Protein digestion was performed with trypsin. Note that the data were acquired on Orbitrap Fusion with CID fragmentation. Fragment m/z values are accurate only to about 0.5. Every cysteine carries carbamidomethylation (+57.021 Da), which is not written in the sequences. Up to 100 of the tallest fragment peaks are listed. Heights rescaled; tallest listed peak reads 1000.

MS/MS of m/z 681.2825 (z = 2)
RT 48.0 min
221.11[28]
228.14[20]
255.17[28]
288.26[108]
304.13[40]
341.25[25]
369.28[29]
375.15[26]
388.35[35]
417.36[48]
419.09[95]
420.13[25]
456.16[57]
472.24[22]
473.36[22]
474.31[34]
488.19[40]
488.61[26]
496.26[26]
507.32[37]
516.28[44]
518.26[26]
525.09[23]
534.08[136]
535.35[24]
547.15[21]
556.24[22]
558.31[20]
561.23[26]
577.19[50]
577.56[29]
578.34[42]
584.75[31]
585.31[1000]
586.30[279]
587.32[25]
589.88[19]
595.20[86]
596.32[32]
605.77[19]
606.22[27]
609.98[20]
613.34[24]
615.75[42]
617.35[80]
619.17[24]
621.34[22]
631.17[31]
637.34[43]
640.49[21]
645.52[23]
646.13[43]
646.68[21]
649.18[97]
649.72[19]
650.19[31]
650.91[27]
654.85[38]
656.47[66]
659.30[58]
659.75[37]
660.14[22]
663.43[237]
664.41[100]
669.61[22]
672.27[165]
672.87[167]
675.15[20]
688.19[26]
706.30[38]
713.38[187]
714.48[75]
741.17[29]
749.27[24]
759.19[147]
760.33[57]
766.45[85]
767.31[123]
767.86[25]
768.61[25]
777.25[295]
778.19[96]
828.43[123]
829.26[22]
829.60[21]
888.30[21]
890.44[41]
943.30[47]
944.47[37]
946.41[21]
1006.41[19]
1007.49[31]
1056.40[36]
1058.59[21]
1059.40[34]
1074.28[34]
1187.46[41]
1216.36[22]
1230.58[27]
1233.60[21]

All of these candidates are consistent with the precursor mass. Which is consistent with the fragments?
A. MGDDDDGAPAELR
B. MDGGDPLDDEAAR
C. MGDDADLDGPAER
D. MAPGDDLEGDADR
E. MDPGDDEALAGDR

The answer is A.

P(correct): 99%
What each peak is:
288.26,y2+
417.36,y3+
488.19,y4+
585.31,y5+
656.47,y6+
713.38,y7+
828.43,y8+
1230.58,y12+
304.13,b3+
419.09,b4+
534.08,b5+
649.18,b6+
706.30,b7+
777.25,b8+
1074.28,b11+
1187.46,b12+
631.17,b6-H2O+
688.19,b7-H2O+
759.19,b8-H2O+
1056.40,b11-H2O+
749.27,a8+
672.27,p-H2O++
420.13,b4+ 13C
586.30,y5+ 13C
714.48,y7+ 13C
760.33,b8-H2O+ 13C
778.19,b8+ 13C
829.26,y8+ 13C